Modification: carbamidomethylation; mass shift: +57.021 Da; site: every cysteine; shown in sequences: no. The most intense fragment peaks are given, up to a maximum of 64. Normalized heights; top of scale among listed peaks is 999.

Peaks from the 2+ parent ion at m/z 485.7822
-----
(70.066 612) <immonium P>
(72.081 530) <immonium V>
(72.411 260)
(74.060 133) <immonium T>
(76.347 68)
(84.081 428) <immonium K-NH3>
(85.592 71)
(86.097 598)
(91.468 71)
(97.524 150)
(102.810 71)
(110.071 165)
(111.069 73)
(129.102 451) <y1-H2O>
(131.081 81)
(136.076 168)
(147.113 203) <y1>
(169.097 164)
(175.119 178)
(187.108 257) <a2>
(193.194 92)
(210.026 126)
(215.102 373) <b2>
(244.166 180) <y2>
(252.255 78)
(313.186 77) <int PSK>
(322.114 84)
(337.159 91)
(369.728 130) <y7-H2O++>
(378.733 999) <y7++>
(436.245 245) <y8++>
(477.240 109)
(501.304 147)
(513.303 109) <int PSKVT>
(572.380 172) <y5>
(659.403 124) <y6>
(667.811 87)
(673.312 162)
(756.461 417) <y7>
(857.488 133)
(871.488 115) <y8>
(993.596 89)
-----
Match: VDPSKVTPK [confident]
Mods: none
Chemical formula: C43H75N11O14
Calculated monoisotopic mass: 969.5495 Da
Mass error: +0.4 ppm
Backbone bonds with an ion: 6 of 8
Order taken from the database: K5-T7

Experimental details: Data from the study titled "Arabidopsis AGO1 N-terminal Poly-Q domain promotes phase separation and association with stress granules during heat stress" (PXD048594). Organism of origin: Arabidopsis thaliana. Sample conditions: material: seedlings, GFP immunoprecipitate. The digestion used trypsin. The peptides were measured on Q Exactive Plus.